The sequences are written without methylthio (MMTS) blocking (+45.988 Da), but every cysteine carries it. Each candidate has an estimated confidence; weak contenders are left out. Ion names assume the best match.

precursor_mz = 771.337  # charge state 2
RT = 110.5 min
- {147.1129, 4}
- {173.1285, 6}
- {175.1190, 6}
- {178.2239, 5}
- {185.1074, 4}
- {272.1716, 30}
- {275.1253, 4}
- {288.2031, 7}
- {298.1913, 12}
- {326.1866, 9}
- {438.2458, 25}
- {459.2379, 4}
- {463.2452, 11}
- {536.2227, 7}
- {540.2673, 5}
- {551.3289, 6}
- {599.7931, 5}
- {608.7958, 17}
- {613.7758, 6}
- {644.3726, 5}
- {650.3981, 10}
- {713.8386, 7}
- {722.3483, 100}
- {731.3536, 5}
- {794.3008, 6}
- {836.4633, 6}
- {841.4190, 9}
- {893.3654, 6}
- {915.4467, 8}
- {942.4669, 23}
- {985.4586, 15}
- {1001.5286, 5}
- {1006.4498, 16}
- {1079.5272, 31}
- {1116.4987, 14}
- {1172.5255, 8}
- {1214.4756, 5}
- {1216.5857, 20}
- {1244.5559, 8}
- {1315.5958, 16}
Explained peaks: [(175.1190, "y1+"), (272.1716, "y2+"), (536.2227, "y4+"), (1214.4756, "y10+"), (459.2379, "b4+"), (794.3008, "b7+"), (893.3654, "b8+"), (1006.4498, "b9+"), (438.2458, "y4-H3PO4+"), (551.3289, "y5-H3PO4+"), (650.3981, "y6-H3PO4+"), (731.3536, "y6-NH3+"), (836.4633, "y8-H3PO4+"), (985.4586, "y9-H3PO4+"), (1116.4987, "y10-H3PO4+"), (1244.5559, "y11-H3PO4+"), (1315.5958, "y12-H3PO4+"), (1172.5255, "b11-H3PO4+"), (722.3483, "precursor-H3PO4++")]
Proposed peptide: KAQMCADVLPS[Phospho]PR 0.99
PTMs: phosphorylation on S11
Theoretical neutral mass: 1540.6601 Da
From protein: DNA topoisomerase 2-alpha (Top2a, Q01320)
Location: 1201-1213
Taxon: Mus musculus
Order not shown by the fragments: K1-Q3, C5-D7, P10-S11

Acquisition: Organism(s): Mus musculus. The sample: strain: TSGFP trophoblast stem cell line; material: trophoblast stem cells; genotype: Tbl1x-3xFlag overexpression; treatment: PD0325901; dose: 3 µM; extract: anti-FLAG co-immunoprecipitation of nuclear extract, on-bead digest; method: Orbitrap Fusion Lumos. Protein digestion was performed with trypsin. Precursors were fragmented using HCD.